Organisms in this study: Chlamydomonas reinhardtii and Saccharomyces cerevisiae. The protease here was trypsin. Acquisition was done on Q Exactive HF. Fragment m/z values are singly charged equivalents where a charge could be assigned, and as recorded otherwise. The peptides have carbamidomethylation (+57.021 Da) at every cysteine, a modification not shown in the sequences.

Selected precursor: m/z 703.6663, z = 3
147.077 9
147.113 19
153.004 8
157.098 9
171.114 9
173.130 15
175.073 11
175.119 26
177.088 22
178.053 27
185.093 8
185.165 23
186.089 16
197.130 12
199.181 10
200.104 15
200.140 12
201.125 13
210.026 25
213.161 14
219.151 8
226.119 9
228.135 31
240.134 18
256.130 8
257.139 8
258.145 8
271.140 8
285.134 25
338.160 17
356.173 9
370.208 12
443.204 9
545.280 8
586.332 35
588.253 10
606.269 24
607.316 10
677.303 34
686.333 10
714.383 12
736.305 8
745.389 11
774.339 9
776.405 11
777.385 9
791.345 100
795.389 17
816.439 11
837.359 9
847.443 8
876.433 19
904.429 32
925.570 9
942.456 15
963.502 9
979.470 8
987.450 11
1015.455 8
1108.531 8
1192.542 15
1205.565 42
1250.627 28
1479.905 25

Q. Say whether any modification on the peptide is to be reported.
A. No, none.

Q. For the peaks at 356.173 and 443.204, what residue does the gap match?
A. Measured gap 87.031 versus residue mass 87.032: a match to serine (S).

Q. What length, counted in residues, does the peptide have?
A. Length: 20 residues.

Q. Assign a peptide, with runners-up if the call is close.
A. HFASYANLPGTITHGMFSSA
ID confidence: almost certain

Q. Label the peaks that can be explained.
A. [(791.345, "b7+"), (1205.565, "y12+"), (677.303, "b6+"), (904.429, "b8+"), (285.134, "b2+"), (606.269, "b5+"), (177.088, "y2+"), (876.433, "a8+"), (338.160, "b3-H2O+"), (588.253, "b5-H2O+"), (443.204, "b4+"), (356.173, "b3+"), (837.359, "y8+"), (736.305, "y7+"), (257.139, "a2+"), (1108.531, "y11+"), (256.130, "int. PGT")]

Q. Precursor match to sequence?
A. That is an error of -0.7 ppm, since the calculated m/z is 703.6668.

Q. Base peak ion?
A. The ion at m/z 791.345 is b7+, corresponding to the first 7 residues (HFASYAN), charge 1+.

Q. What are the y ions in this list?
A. y2, y7, y8, y11 and y12.